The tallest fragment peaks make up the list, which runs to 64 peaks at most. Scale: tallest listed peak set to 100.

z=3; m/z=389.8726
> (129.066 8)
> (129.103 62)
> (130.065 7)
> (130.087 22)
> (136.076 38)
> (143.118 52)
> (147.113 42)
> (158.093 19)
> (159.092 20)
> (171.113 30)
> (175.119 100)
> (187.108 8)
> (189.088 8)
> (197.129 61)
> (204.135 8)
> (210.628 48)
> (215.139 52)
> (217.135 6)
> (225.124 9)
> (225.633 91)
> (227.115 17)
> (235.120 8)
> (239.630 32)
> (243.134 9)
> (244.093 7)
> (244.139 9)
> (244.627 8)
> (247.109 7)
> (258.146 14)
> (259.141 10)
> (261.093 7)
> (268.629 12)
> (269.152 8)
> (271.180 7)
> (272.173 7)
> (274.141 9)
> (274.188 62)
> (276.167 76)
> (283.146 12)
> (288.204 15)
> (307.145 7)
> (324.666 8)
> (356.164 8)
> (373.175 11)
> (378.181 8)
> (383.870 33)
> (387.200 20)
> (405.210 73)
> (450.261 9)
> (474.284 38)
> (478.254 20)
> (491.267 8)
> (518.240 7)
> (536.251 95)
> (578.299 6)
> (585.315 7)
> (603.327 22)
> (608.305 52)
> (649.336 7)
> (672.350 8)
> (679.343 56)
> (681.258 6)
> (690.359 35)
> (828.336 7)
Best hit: SRPHSEWLR, almost certain
Modified residues: none
Formula: C51H78N18O14
Cleavages seen: 6 of 8
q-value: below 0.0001
Neutral mass: 1166.596 Da
Marked peaks:
y1: 175.119
y2: 288.204
y3: 474.284
y4: 603.327
y5: 690.359
b2: 244.139
b4: 478.254
b4 2+: 239.630
b5 2+: 283.146
y1-NH3: 158.093
y2-NH3: 271.180
y4-H2O: 585.315
y5-H2O: 672.350
y6-H2O 2+: 405.210
b2-NH3: 227.115
b5-H2O 2+: 274.141
a4: 450.261
parent-H2O 3+: 383.870
immonium W: 159.092

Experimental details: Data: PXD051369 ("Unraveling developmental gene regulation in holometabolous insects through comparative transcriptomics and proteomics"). Sampled organism(s): Bombyx mori. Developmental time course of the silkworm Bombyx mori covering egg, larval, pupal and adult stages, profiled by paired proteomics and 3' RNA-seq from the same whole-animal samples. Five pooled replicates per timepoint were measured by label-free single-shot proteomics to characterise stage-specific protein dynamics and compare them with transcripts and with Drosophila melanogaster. Sample details: material: whole animal; time: pupa, day 3 post-pupation; stage: pupa. The peptides result from digestion with trypsin. Fragmentation: HCD; instrument: Orbitrap Exploris 480.